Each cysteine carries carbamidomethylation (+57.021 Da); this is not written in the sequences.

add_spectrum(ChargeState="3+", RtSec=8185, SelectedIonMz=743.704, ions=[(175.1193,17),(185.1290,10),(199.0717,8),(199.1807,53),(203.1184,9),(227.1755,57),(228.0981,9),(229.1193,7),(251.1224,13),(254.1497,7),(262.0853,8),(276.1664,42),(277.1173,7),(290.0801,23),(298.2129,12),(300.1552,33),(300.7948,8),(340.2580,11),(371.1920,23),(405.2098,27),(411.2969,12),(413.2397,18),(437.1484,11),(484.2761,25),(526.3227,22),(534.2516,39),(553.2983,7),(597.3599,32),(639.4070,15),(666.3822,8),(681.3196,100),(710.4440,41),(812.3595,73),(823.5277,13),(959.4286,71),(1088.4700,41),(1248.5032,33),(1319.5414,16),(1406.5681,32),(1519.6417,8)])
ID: LLIADLAISACEFMFEETR
Confidence: secure
PTMs: only the fixed ones
Matched intensity: 87%
Backbone bonds with an ion: 17 of 18
Taxon: Rattus norvegicus
Measured neutral mass: 2228.090 Da
Order not fixed by the main ion series: none
Annotated peaks: 175.1193 [y1], 185.1290 [internal IA], 199.1807 [a2], 227.1755 [b2], 229.1193 [internal DL], 262.0853 [internal CE-28], 276.1664 [y2], 277.1173 [internal EF], 290.0801 [internal CE], 298.2129 [internal LIA], 300.1552 [internal IAD], 340.2580 [b3], 371.1920 [internal ADLA], 405.2098 [y3], 411.2969 [b4], 413.2397 [internal LIAD], 437.1484 [internal CEF], 526.3227 [b5], 534.2516 [y4], 639.4070 [b6], 681.3196 [y5], 710.4440 [b7], 812.3595 [y6], 823.5277 [b8], 959.4286 [y7], 1088.4700 [y8], 1248.5032 [y9], 1319.5414 [y10], 1406.5681 [y11], 1519.6417 [y12]

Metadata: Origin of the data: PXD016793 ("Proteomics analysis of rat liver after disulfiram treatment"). In terms of species, the sample is from Rattus norvegicus. Sample details: strain: Sprague-Dawley; material: liver; treatment: none (standard diet alone); dose: 0 mg/kg body weight; medium: standard diet; time: 12 weeks. Proteins were subjected to digestion with trypsin. Instrument: Q Exactive, HCD.